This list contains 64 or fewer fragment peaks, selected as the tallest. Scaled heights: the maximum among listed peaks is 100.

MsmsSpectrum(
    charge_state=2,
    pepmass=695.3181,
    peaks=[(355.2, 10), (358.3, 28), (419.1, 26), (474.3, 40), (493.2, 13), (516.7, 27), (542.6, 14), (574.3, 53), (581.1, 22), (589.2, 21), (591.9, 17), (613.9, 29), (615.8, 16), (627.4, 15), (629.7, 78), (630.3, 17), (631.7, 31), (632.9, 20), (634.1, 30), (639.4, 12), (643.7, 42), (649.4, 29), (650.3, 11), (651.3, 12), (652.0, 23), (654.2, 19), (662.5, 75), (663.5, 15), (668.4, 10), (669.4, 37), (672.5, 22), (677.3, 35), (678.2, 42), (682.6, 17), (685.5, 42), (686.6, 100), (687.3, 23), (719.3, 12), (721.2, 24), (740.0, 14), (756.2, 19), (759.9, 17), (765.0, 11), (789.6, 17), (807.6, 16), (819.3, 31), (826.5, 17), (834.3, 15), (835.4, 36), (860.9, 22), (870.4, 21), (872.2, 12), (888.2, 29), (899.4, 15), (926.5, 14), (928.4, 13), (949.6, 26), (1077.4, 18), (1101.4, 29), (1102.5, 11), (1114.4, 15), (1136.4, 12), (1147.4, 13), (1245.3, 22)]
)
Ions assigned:
419.1: y3 +EDR
669.4: y5 +HL
516.7: y8 2+ +YEA
1147.4: y9 +D
574.3: y9 2+
358.3: b3 +LED
721.2: b6 +YEA
493.2: a4
686.6: parent-H2O 2+
Suggested sequence: LEDYEAHLEDR
Confidence: fairly high
Modified residues: none
Precursor error: +0.6 ppm
Share of listed intensity explained: 20%
Backbone bonds with an ion: 4 of 10
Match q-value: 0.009
Protein: Thioredoxin domain-containing protein (KP509_31G065000, A0A8T2R0Z6)
Position in protein: 112-122
Neutral mass: 1388.622 Da
Order not fixed by the main ion series: L1-E2, Y4-A6, H7-L8, E9-R11

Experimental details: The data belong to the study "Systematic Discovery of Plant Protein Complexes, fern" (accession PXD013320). The biological source of the sample is Ceratopteris richardii. Sample conditions: run type: fraction series; material: frond extract; extract: native extract, size exclusion chromatography. Proteins were digested with trypsin. Instrument used: Orbitrap Fusion. Fragment m/z values are accurate only to about 0.5.